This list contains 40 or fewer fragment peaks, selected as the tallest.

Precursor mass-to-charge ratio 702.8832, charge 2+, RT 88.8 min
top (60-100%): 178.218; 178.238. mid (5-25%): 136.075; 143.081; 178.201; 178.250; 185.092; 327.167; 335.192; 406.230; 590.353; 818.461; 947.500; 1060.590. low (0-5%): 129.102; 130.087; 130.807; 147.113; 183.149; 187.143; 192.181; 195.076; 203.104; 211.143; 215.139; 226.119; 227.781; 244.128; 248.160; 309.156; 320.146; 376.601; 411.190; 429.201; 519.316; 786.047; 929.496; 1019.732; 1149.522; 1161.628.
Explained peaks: y1+ (147.113) | y2+ (248.160) | y3+ (335.192) | y4+ (406.230) | y5+ (519.316) | y6+ (590.353) | y8+ (818.461) | y9+ (947.500) | y10+ (1060.590) | y11+ (1161.628) | b2+ (143.081) | b3+ (244.128) | y1-H2O+ (129.102) | y1-NH3+ (130.087) | y9-H2O+ (929.496) | b3-H2O+ (226.119) | b4-H2O+ (327.167) | int EDLA (429.201)
Candidate sequences:
  AATTLEDLALASTK (99%)
Mods: none
Error: +0.8 ppm
Intensity explained: 32%
Neutral mass: 1403.752 Da
Residues the ladder does not order: D7-L8

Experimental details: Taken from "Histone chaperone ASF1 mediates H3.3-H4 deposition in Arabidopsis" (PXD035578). In terms of species, the sample is from Arabidopsis thaliana. Experimental condition: strain: Col-0; method: IP-MS, 140 min gradient, Orbitrap. Proteins were subjected to digestion with trypsin. Fragmented by HCD.